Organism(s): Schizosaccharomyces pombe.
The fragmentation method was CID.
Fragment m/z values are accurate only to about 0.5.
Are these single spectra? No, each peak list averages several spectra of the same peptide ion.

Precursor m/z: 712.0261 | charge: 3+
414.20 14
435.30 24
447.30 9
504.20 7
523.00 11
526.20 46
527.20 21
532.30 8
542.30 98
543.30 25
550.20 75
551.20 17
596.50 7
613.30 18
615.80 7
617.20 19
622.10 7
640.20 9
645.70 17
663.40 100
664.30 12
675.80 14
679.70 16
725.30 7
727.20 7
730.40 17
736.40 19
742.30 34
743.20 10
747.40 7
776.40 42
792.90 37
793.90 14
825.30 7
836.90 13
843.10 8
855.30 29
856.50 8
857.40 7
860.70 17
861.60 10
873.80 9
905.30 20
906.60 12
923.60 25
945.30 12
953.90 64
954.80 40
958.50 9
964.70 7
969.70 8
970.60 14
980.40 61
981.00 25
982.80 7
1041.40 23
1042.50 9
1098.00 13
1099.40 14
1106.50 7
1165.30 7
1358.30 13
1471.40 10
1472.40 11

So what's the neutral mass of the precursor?
That works out to 2133.056 Da: (m/z − 1.00728) × 3.

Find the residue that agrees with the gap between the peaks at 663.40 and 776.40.
The distance between the peaks is 113.00, which fits the residue mass of leucine or isoleucine (L/I), 113.08.

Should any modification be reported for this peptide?
No, there is none to report.

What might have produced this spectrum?
NIWQAEIDAGMEIIDFLR
Estimated confidence: almost certain
Other candidates: none close

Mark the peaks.
y5	663.40
b4	542.30
y4	550.20
y16^2+	953.90
b17^2+	980.40
y6	776.40
b14^2+	792.90
b6	742.30
b7	855.30
b4 isotope	543.30
y3	435.30
b9	1041.40
y7	905.30
b13^2+	736.40
b5	613.30
y4 isotope	551.20
y15^2+	860.70
b12^2+	679.70
b3	414.20
b8	970.60
y5 isotope	664.30
b6 isotope	743.20
y11^2+	640.20
b9 isotope	1042.50
y4-18	532.30
b6-17	725.30
b13-18^2+	727.20

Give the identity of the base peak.
m/z 663.40 is labelled y5, which refers to the last 5 residues (IDFLR), charge 1+.

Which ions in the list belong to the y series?
y3, y4, y5, y6, y7, y11, y15 and y16.

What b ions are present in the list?
b3, b4, b5, b6, b7, b8, b9, b12, b13, b14 and b17.

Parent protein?
Probable delta-1-pyrroline-5-carboxylate dehydrogenase (SPBC24C6.04, O74766), residues 135 to 152.